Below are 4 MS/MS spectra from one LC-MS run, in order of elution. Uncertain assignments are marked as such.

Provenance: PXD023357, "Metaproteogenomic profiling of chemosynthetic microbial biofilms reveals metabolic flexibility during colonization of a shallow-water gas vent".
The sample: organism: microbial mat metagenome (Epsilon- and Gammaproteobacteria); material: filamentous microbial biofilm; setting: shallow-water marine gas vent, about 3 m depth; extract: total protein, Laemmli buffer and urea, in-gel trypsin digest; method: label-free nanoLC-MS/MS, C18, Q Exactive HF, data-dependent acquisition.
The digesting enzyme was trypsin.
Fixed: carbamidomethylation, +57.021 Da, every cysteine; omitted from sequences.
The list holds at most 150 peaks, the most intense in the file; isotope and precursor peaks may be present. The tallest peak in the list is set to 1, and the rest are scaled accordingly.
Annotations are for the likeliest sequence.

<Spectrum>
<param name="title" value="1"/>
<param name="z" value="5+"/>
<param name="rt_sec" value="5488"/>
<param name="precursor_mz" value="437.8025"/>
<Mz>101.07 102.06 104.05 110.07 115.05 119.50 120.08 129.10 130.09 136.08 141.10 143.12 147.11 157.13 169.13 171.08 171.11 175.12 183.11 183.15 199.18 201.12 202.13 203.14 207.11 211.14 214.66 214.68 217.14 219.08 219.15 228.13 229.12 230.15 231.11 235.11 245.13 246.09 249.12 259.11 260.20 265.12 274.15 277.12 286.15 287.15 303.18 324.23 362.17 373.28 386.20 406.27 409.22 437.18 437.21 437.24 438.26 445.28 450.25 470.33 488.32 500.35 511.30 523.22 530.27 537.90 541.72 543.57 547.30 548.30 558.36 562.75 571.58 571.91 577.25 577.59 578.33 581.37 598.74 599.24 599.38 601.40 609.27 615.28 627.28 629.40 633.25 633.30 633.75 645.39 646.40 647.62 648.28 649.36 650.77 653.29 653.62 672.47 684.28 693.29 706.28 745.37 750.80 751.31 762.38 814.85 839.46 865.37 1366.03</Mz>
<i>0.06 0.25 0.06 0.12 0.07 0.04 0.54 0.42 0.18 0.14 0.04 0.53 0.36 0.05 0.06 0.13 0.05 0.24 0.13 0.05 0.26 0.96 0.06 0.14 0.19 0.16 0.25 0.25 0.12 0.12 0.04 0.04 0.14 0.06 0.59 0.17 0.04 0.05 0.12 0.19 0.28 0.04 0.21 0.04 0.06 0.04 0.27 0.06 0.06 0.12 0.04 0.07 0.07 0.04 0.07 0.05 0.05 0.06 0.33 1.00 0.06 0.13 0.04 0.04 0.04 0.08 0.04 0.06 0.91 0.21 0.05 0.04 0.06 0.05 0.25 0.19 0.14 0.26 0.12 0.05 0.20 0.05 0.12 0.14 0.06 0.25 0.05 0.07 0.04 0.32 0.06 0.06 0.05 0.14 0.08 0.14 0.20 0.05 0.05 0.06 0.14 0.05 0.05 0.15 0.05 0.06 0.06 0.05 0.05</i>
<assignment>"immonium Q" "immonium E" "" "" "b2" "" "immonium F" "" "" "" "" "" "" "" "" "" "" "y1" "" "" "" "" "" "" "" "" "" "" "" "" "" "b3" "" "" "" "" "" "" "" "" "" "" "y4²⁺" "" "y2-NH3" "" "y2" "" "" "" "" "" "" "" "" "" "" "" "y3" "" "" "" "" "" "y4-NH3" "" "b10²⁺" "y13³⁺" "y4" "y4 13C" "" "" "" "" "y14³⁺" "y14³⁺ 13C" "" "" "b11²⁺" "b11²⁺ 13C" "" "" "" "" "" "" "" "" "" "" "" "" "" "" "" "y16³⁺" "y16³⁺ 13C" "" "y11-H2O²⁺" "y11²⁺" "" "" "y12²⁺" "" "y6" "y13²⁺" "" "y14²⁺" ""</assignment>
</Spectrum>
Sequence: GGLDLTKDDENINSQPFQR with a calcium ion in place of two protons (+37.947 Da); the site is not settled [fairly confident, 90%]
Observed mass: 2183.976 Da

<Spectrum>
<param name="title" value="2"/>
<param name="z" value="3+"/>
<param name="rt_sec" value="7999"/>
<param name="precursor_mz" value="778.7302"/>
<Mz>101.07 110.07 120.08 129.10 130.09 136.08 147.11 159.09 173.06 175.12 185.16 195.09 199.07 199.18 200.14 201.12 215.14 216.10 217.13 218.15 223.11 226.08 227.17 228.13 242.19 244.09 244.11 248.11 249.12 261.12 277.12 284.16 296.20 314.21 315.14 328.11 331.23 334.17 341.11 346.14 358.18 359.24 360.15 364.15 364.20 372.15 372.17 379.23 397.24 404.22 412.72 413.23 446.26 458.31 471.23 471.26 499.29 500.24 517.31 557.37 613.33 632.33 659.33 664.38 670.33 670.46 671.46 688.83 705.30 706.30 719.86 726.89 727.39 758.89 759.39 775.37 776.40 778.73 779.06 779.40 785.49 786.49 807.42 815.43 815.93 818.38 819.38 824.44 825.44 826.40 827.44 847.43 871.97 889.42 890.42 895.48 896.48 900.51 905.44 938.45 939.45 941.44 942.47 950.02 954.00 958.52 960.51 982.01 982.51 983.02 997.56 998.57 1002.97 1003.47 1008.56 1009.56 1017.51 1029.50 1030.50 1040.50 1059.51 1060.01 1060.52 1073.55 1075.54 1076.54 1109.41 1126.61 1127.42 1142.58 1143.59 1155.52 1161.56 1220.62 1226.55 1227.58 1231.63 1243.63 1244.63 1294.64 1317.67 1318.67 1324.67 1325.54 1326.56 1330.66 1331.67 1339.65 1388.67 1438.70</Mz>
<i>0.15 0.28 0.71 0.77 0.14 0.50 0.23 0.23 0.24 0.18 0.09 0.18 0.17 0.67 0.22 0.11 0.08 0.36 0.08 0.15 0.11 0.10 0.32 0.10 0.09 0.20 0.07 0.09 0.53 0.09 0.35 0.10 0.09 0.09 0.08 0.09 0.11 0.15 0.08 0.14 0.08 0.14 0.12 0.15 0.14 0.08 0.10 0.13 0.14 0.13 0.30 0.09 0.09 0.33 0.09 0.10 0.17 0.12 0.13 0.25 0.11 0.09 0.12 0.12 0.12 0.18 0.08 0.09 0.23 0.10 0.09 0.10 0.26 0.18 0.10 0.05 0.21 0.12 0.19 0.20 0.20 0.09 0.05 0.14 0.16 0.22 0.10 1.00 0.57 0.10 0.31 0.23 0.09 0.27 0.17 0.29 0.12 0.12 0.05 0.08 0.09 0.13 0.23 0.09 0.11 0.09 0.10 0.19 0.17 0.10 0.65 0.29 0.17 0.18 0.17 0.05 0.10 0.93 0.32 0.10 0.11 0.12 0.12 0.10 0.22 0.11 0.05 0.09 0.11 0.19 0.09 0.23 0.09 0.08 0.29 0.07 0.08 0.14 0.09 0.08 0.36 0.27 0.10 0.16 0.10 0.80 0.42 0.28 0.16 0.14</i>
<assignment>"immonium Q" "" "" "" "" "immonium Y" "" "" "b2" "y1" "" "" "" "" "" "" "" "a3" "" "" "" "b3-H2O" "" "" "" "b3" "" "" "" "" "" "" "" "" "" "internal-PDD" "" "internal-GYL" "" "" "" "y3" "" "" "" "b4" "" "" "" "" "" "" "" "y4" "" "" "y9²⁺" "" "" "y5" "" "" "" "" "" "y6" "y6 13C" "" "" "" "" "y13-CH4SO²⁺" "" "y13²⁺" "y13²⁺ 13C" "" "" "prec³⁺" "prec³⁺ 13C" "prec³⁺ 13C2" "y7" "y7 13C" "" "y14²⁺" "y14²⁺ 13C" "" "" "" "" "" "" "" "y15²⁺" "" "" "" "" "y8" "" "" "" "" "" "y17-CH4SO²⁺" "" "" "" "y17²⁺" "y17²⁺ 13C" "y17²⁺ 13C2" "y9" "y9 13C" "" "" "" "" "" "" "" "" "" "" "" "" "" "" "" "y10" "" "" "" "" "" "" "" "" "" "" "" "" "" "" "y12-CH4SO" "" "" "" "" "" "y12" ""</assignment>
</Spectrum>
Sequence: N(deam)GAQGYLLKDM(ox)EPDDLVVALR [fairly confident, 90%]
Modified residues: deamidation on N1 and oxidation on M11
Monoisotopic mass: 2333.1573 Da
Precursor mass error: +4.9 ppm
Intensity explained: 24%
Observed mass: 2333.169 Da

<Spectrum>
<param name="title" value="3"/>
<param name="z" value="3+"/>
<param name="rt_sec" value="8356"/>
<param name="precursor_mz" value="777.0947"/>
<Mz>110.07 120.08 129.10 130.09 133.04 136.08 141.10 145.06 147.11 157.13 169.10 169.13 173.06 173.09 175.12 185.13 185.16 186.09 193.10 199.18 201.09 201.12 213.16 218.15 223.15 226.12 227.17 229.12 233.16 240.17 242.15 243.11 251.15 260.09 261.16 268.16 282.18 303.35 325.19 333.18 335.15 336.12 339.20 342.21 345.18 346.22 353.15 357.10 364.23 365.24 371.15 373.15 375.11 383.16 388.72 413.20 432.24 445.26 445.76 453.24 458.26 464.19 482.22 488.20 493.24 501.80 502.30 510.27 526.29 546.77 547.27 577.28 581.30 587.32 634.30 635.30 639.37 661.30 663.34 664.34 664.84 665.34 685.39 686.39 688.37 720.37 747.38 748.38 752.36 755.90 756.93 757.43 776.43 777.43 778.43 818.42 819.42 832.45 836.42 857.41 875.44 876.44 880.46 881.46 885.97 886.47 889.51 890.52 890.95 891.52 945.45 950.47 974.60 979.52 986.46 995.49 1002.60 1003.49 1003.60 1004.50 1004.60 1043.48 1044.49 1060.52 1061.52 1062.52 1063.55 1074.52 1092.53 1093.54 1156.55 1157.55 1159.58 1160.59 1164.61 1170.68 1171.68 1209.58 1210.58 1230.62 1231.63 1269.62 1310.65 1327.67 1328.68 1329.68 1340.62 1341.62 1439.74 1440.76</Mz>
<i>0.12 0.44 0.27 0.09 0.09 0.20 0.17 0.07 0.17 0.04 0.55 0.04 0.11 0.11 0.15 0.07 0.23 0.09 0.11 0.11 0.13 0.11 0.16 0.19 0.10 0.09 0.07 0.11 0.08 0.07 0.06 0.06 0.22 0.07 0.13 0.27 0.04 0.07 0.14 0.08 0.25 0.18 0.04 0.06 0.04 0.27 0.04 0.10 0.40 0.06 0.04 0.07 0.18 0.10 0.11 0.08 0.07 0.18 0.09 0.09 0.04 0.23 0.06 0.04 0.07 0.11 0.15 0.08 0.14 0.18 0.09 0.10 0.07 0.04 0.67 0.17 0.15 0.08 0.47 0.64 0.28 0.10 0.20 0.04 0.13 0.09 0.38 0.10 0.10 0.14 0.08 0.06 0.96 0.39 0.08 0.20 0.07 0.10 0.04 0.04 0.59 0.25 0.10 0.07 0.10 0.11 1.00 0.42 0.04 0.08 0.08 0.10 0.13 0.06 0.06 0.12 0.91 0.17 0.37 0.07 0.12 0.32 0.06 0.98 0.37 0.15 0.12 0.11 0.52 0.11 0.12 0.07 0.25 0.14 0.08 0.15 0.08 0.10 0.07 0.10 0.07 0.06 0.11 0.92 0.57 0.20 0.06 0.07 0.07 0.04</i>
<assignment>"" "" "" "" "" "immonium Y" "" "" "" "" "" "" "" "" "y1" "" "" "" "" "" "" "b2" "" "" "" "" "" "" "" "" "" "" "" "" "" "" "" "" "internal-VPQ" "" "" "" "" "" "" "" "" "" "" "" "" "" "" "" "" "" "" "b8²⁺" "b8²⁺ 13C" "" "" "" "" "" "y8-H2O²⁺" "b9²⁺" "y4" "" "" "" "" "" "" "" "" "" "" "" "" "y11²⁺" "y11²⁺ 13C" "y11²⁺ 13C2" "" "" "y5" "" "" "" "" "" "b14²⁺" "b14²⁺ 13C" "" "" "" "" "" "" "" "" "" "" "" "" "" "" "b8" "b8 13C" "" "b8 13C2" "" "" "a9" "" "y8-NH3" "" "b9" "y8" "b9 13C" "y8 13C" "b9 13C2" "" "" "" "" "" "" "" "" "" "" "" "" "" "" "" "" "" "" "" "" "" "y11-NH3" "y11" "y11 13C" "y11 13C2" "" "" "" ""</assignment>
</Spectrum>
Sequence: VTLYKGINIVPQGEEWVVER [tentative, 50%]; else VTLYKGINIPVQGEEWVVER [doubtful, 5%]; else something else [tentative, 45%]
Observed mass: 2328.262 Da

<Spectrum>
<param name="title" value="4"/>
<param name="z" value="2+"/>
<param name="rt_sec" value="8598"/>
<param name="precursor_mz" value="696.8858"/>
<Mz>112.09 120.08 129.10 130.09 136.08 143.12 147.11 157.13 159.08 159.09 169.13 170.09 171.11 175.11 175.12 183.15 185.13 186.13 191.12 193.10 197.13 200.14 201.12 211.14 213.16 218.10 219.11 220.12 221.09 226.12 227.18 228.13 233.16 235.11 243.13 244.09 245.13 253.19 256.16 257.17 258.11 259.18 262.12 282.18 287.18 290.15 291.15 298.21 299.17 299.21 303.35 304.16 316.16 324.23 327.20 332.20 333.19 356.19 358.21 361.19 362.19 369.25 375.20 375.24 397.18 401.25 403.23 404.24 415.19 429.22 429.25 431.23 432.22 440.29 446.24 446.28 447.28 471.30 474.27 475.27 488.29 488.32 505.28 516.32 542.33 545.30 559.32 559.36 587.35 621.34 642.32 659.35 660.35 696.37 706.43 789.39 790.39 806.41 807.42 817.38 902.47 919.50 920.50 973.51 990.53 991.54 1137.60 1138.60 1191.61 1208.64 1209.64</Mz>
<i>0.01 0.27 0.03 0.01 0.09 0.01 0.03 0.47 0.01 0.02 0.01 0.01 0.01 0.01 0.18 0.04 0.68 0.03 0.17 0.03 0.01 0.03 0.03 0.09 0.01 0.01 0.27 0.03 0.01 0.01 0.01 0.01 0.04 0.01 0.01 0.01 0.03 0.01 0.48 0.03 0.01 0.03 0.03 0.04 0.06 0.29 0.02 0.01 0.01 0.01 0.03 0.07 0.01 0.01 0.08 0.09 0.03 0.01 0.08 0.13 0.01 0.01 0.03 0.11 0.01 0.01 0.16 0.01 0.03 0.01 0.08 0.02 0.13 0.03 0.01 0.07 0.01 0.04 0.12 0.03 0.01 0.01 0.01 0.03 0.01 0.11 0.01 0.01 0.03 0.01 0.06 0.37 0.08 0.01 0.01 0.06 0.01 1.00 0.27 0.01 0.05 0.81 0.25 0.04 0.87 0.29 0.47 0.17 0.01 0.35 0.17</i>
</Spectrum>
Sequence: unassigned
Observed mass: 1391.757 Da